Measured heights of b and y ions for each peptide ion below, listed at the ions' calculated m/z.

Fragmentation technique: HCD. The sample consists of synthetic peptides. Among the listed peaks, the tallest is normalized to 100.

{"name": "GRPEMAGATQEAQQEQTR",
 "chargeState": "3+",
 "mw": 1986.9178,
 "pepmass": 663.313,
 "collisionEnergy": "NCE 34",
 "msms": [[175.1190,42,"y1"],[214.1299,14,"b2"],[276.1666,22,"y2"],[385.6843,19,"b8^2+"],[404.2252,39,"y3"],[436.2082,23,"b9^2+"],[440.2252,15,"b4"],[500.2375,12,"b10^2+"],[533.2678,39,"y4"],[564.7587,22,"b11^2+"],[571.2657,25,"b5"],[642.3028,33,"b6"],[661.3264,79,"y5"],[699.3243,63,"b7"],[770.3614,91,"b8"],[789.3849,90,"y6"],[860.4221,100,"y7"],[871.4091,38,"b9"],[989.4647,75,"y8"],[999.4677,26,"b10"],[1117.5232,13,"y9"],[1128.5103,31,"b11"]]}

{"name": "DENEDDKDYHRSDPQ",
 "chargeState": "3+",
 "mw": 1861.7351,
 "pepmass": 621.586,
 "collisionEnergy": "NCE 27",
 "msms": [[147.0764,12,"y1"],[244.1292,100,"y2"],[245.0768,39,"b2"],[359.1198,6,"b3"],[359.1561,2,"y3"],[370.1777,6,"y6^2+"],[451.7094,31,"y7^2+"],[488.1623,2,"b4"],[509.2229,2,"y8^2+"],[573.2703,6,"y9^2+"],[602.2892,5,"y5"],[603.1893,1,"b5"],[630.7838,5,"y10^2+"],[688.2973,16,"y11^2+"],[709.2844,1,"b11^2+"],[739.3482,4,"y6"],[752.8186,12,"y12^2+"],[809.8400,37,"y13^2+"],[810.3138,56,"b13^2+"],[858.8403,3,"b14^2+"],[902.4115,2,"y7"],[961.3381,9,"b8"],[1017.4385,2,"y8"]]}

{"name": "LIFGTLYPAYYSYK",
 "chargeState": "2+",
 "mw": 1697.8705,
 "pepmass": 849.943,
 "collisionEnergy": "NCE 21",
 "msms": [[227.1754,29,"b2"],[310.1761,1,"y2"],[374.2438,10,"b3"],[397.2082,5,"y3"],[431.2653,5,"b4"],[532.3130,18,"b5"],[560.2715,8,"y4"],[645.3970,25,"b6"],[723.3348,4,"y5"],[736.8585,50,"y12^2+"],[794.3719,2,"y6"],[808.4603,22,"b7"],[891.4247,100,"y7"],[1054.4880,79,"y8"],[1167.5721,24,"y9"],[1268.6198,10,"y10"],[1325.6412,20,"y11"],[1472.7096,19,"y12"]]}

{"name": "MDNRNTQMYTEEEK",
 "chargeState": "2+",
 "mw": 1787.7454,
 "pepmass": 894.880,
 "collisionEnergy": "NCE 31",
 "msms": [[147.1128,18,"y1"],[276.1554,26,"y2"],[405.1980,14,"y3"],[496.2079,5,"b8^2+"],[517.2188,5,"b4"],[534.2406,11,"y4"],[577.7395,4,"b9^2+"],[628.2634,6,"b10^2+"],[631.2617,4,"b5"],[635.2883,21,"y5"],[692.7847,4,"b11^2+"],[732.3093,4,"b6"],[757.3060,6,"b12^2+"],[771.8463,100,"y12^2+"],[798.3516,18,"y6"],[829.3597,3,"y13^2+"],[860.3679,18,"b7"],[929.3921,10,"y7"],[991.4084,25,"b8"],[1154.4717,25,"b9"],[1158.4983,4,"y9"],[1255.5194,12,"b10"],[1384.5620,20,"b11"],[1513.6046,23,"b12"],[1642.6472,17,"b13"]]}

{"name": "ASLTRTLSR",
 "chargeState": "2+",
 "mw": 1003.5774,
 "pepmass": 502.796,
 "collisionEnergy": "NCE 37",
 "msms": [[159.0764,37,"b2"],[175.1190,100,"y1"],[262.1510,18,"y2"],[272.1605,6,"b3"],[316.6956,5,"y5^2+"],[367.2194,11,"y6^2+"],[373.2082,9,"b4"],[375.2350,15,"y3"],[423.7614,17,"y7^2+"],[467.2774,15,"y8^2+"],[476.2827,68,"y4"],[529.3093,15,"b5"],[630.3569,12,"b6"],[733.4315,3,"y6"],[743.4410,18,"b7"],[830.4730,49,"b8"]]}

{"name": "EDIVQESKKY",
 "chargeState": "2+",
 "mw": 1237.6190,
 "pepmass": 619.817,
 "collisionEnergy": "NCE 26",
 "msms": [[182.0812,20,"y1"],[245.0768,94,"b2"],[310.1761,45,"y2"],[358.1609,100,"b3"],[391.7058,8,"y6^2+"],[438.2711,12,"y3"],[441.2400,25,"y7^2+"],[457.2293,25,"b4"],[497.7820,81,"y8^2+"],[525.3031,31,"y4"],[529.2798,34,"b9^2+"],[555.2955,27,"y9^2+"],[585.2878,11,"b5"],[654.3457,48,"y5"],[714.3304,8,"b6"],[782.4043,88,"y6"],[801.3625,5,"b7"],[881.4727,75,"y7"],[929.4575,6,"b8"],[994.5568,14,"y8"],[1057.5524,9,"b9"],[1109.5837,3,"y9"]]}

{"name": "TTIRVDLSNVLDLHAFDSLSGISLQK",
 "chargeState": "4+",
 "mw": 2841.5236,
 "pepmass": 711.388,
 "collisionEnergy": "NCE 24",
 "msms": [[147.1128,6,"y1"],[203.1026,4,"b2"],[275.1714,4,"y2"],[294.6894,2,"y5^2+"],[366.7162,31,"y7^2+"],[388.2554,4,"y3"],[400.2372,6,"b7^2+"],[423.2582,6,"y8^2+"],[443.7533,6,"b8^2+"],[475.2875,31,"y4"],[500.7747,14,"b9^2+"],[550.3090,27,"b10^2+"],[588.3715,12,"y5"],[599.3282,2,"b16^3+"],[637.6705,4,"b17^3+"],[645.3930,55,"y6"],[666.6812,14,"b18^3+"],[686.3832,8,"b6"],[701.8699,4,"y13^2+"],[732.4250,100,"y7"],[752.3937,2,"b21^3+"],[758.4119,6,"y14^2+"],[789.4359,2,"b14^2+"],[799.4672,8,"b7"],[815.9254,18,"y15^2+"],[824.9545,6,"b15^2+"],[843.1220,2,"y23^3+"],[845.5091,4,"y8"],[872.4674,51,"y16^2+"],[880.8167,10,"y24^3+"],[886.4993,14,"b8"],[898.4887,6,"b16^2+"],[914.4993,2,"y25^3+"],[922.0016,6,"y17^2+"],[932.5411,4,"y9"],[956.0021,14,"b17^2+"],[979.0231,6,"y18^2+"],[999.5182,53,"b18^2+"],[1000.5422,57,"b9"],[1022.5391,2,"y19^2+"],[1047.5681,16,"y10"],[1056.0602,18,"b19^2+"],[1099.6106,6,"b10"],[1128.0869,8,"b21^2+"],[1265.6736,2,"y12"]]}

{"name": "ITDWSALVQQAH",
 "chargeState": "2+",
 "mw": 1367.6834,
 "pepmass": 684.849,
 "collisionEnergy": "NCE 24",
 "msms": [[156.0768,22,"y1"],[215.1390,69,"b2"],[227.1139,19,"y2"],[330.1660,68,"b3"],[355.1725,30,"y3"],[427.2299,5,"y8^2+"],[483.2310,73,"y4"],[516.2453,28,"b4"],[520.2696,15,"y9^2+"],[577.7831,8,"y10^2+"],[582.2994,92,"y5"],[603.2773,17,"b5"],[628.3069,14,"y11^2+"],[674.3144,31,"b6"],[695.3835,68,"y6"],[766.4206,68,"y7"],[787.3985,18,"b7"],[853.4526,100,"y8"],[886.4669,12,"b8"],[1014.5255,2,"b9"],[1039.5320,28,"y9"],[1142.5841,1,"b10"],[1154.5588,48,"y10"],[1213.6212,2,"b11"],[1255.6066,14,"y11"]]}

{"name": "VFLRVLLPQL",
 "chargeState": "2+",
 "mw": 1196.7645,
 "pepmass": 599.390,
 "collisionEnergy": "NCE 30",
 "msms": [[132.1019,2,"y1"],[247.1441,8,"b2"],[260.1605,4,"y2"],[357.2133,50,"y3"],[360.2282,5,"b3"],[364.7445,3,"b6^2+"],[469.8129,5,"b8^2+"],[470.2973,6,"y4"],[516.3293,3,"b4"],[728.4818,19,"b6"],[838.5509,6,"y7"],[841.5658,100,"b7"],[951.6349,6,"y8"],[1066.6771,8,"b9"]]}

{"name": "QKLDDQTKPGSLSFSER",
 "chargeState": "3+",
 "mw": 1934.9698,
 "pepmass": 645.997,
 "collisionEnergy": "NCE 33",
 "msms": [[175.1190,16,"y1"],[257.1608,2,"b2"],[313.1506,2,"y5^2+"],[370.2449,5,"b3"],[391.1936,4,"y3"],[490.2458,36,"y9^2+"],[538.2620,9,"y4"],[554.2933,9,"y10^2+"],[604.8171,3,"y11^2+"],[625.2940,22,"y5"],[656.3488,3,"b12^2+"],[668.8464,7,"y12^2+"],[726.3599,13,"y13^2+"],[738.3781,9,"y6"],[773.3990,4,"b14^2+"],[783.8734,31,"y14^2+"],[825.4101,9,"y7"],[829.4050,3,"b7"],[840.4154,32,"y15^2+"],[882.4316,18,"y8"],[904.4629,3,"y16^2+"],[957.5000,2,"b8"],[979.4843,100,"y9"],[1107.5793,5,"y10"],[1208.6270,2,"y11"]]}

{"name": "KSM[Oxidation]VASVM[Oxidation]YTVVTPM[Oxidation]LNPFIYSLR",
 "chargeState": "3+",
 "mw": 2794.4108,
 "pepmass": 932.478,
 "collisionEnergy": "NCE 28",
 "msms": [[175.1190,12,"y1"],[375.2350,10,"y3"],[433.7092,16,"b8^2+"],[448.2554,4,"y7^2+"],[462.2381,8,"b4"],[533.2752,10,"b5"],[538.2984,26,"y4"],[565.7646,18,"b10^2+"],[615.2989,6,"b11^2+"],[620.3073,4,"b6"],[651.3824,8,"y5"],[664.8331,4,"b12^2+"],[683.8630,64,"y11^2+"],[715.3569,16,"b13^2+"],[719.3756,16,"b7"],[734.3868,12,"y12^2+"],[798.4509,4,"y6"],[866.4110,20,"b8"],[895.5036,74,"y7"],[1009.5466,34,"y8"],[1122.6306,20,"y9"],[1130.5221,10,"b10"],[1229.5905,20,"b11"],[1269.6660,6,"y10"],[1366.7188,100,"y11"],[1429.7065,18,"b13"],[1467.7665,24,"y12"]]}

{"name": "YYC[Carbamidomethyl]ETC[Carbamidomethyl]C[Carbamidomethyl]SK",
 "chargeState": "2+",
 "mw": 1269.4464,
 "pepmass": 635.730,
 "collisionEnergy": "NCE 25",
 "msms": [[147.1128,2,"y1"],[234.1448,3,"y2"],[327.1339,27,"b2"],[328.1306,4,"y5^2+"],[394.1755,4,"y3"],[472.6672,27,"y7^2+"],[487.1646,11,"b3"],[554.2061,27,"y4"],[616.2072,3,"b4"],[655.2538,19,"y5"],[717.2549,1,"b5"],[784.2964,28,"y6"],[944.3270,100,"y7"],[1107.3904,11,"y8"]]}

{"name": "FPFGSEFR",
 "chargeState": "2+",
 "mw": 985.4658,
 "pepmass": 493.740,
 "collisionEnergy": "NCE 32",
 "msms": [[175.1190,6,"y1"],[245.1284,21,"b2"],[322.1874,18,"y2"],[371.6796,2,"y6^2+"],[392.1969,2,"b3"],[420.2060,68,"y7^2+"],[451.2299,2,"y3"],[538.2620,7,"y4"],[595.2834,71,"y5"],[742.3519,100,"y6"],[839.4046,24,"y7"]]}

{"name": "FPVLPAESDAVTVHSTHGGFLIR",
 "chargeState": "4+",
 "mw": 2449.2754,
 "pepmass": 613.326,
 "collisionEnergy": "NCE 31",
 "msms": [[175.1190,10,"y1"],[245.1284,29,"b2"],[288.2030,2,"y2"],[344.1969,32,"b3"],[375.5368,7,"y10^3+"],[400.2323,8,"y7^2+"],[401.2871,3,"y3"],[408.5596,4,"y11^3+"],[442.2422,13,"y12^3+"],[450.7561,2,"y8^2+"],[457.2809,37,"b4"],[475.2650,9,"y13^3+"],[494.2722,14,"y9^2+"],[498.9440,8,"y14^3+"],[537.2864,3,"y15^3+"],[548.3555,3,"y4"],[562.8016,71,"y10^2+"],[566.2971,6,"y16^3+"],[605.3770,6,"y5"],[609.3112,3,"y17^3+"],[612.3358,27,"y11^2+"],[625.3708,19,"b6"],[632.9903,2,"y18^3+"],[662.3984,28,"y6"],[662.8597,98,"y12^2+"],[665.3412,100,"y19^3+"],[703.0359,18,"y20^3+"],[712.3939,39,"y13^2+"],[747.9124,27,"y14^2+"],[754.4134,11,"b7"],[768.4096,1,"y22^3+"],[799.4573,14,"y7"],[805.4259,16,"y15^2+"],[841.4454,2,"b8"],[848.9419,25,"y16^2+"],[900.5050,12,"y8"],[913.4632,20,"y17^2+"],[948.9818,21,"y18^2+"],[956.4724,15,"b9"],[987.5370,22,"y9"],[997.5081,13,"y19^2+"],[1027.5095,12,"b10"],[1054.0502,1,"y20^2+"],[1124.5959,12,"y10"],[1126.5779,3,"b11"],[1223.6643,2,"y11"],[1324.7120,3,"y12"]]}